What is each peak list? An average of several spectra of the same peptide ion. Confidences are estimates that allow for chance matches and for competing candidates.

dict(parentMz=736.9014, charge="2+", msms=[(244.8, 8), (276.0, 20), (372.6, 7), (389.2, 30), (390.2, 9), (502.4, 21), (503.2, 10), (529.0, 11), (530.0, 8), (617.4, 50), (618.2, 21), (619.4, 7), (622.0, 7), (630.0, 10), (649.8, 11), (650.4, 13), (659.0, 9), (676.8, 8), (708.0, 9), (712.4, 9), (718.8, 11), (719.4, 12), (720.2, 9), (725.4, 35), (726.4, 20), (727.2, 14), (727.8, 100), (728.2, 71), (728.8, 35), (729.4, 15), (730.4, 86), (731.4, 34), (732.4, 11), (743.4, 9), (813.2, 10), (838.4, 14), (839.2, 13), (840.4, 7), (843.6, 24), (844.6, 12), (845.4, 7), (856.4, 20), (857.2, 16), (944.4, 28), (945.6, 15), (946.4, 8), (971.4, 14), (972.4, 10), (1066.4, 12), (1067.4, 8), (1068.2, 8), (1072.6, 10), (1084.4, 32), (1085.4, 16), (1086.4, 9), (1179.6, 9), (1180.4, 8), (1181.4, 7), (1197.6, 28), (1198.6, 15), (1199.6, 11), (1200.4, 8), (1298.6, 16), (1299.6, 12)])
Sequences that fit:
- GVDEQTIIDILTR (prob. 99%)
Mods: none | Formula: C63H109N17O23 | Monoisotopic mass: 1471.7882 Da | Intensity explained: 65% | Backbone bonds with an ion: 10 of 12 | Order taken from the database: G1-V2, D3-E4
Marked peaks:
276.0	y2
389.2	y3
390.2	y3 iso1
502.4	y4
529.0	b5
617.4	y5
659.0	y11^2+
712.4	y6-18
725.4	b7-18
726.4	b7-18 iso1
727.8	precursor-18^2+
730.4	y6
731.4	y6 iso1
743.4	b7
838.4	b8-18
843.6	y7
844.6	y7 iso1
856.4	b8
944.4	y8
945.6	y8 iso1
971.4	b9
972.4	b9 iso1
1066.4	b10-18
1067.4	b10-18 iso1
1072.6	y9
1084.4	b10
1085.4	b10 iso1
1179.6	b11-18
1180.4	b11-18 iso1
1197.6	b11
1198.6	b11 iso1
1298.6	b12
1299.6	b12 iso1

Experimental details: organism=Danio rerio. The method of fragmentation was CID. Fragment m/z values are accurate only to about 0.5.